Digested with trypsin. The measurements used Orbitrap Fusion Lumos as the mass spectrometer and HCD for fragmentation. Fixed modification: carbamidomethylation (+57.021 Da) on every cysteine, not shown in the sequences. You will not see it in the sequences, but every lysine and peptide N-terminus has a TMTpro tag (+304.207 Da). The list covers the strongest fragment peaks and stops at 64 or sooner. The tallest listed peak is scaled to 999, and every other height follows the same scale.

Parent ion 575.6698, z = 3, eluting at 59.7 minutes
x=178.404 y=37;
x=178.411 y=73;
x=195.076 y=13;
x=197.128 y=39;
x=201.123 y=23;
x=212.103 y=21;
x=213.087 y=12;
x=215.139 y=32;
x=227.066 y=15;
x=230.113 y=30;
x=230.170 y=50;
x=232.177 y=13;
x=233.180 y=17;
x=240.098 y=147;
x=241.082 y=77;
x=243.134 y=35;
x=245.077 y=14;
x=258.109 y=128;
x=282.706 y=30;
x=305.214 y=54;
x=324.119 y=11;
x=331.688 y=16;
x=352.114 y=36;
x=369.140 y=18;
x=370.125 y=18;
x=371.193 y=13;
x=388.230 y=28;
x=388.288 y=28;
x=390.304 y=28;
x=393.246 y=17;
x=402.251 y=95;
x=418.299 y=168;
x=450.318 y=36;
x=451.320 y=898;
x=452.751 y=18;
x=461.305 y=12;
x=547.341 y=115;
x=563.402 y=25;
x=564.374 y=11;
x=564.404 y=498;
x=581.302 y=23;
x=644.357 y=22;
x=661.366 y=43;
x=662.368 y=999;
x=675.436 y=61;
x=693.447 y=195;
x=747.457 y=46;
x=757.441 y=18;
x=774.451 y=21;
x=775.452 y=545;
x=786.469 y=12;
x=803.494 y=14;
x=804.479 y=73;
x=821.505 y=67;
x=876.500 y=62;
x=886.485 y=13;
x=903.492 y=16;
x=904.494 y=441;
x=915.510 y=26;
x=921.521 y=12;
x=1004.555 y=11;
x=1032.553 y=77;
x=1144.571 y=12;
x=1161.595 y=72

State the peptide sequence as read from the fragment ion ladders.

The precursor m/z of 575.6698 at charge 3+ translates to a neutral mass of 1723.988 Da.

From the C-terminus, the y series, with water plus one proton (19.018) as its origin:
y1 451.320: +432.302 = K(+304.21)
y2 564.404: +113.084 = L/I
y3 693.447: +129.043 = E
y4 821.505: +128.058 = Q
MH+ minus the last y ion: 903.49 = an open gap

From a start of one proton (1.007), the b ions read from the N-terminal end:
b1 418.299: +417.292 = L/I with the terminal +304.21
b2 547.341: +129.042 = E
b3 662.368: +115.027 = D
b4 775.452: +113.084 = L/I
b5 904.494: +129.042 = E
b6 1032.553: +128.059 = Q
b7 1161.595: +129.042 = E
What is left from the last b ion to MH+ less water: 545.39 = a gap consistent with K(+304.21) + L/I

Peptide: IEDLEQEIK | calculated mass: 1723.985 Da. The steps do not tell L from I, so the letters chosen there are not shown by the ladders.

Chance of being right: 99%
Peak assignments: int LE-CO 215.14, int ED-H2O 227.07, int EQ-CO 230.11, int EQ-H2O 240.10, int LE 243.13, int ED 245.08, int EQ 258.11, y2²⁺ 282.71, cleaved tag 305.21, int LEQ 371.19, a1 390.30, y4-H2O²⁺ 402.25, b1 418.30, y1 451.32, b2 547.34, y2 564.40, b3-H2O 644.36, b3 662.37, y3-H2O 675.44, y3 693.45, a4 747.46, b4-H2O 757.44, b4 775.45, y4-H2O 803.49, y4-NH3 804.48, y4 821.51, a5 876.50, b5-H2O 886.49, b5 904.49, a6 1004.56, b6 1032.55, b7-NH3 1144.57, b7 1161.60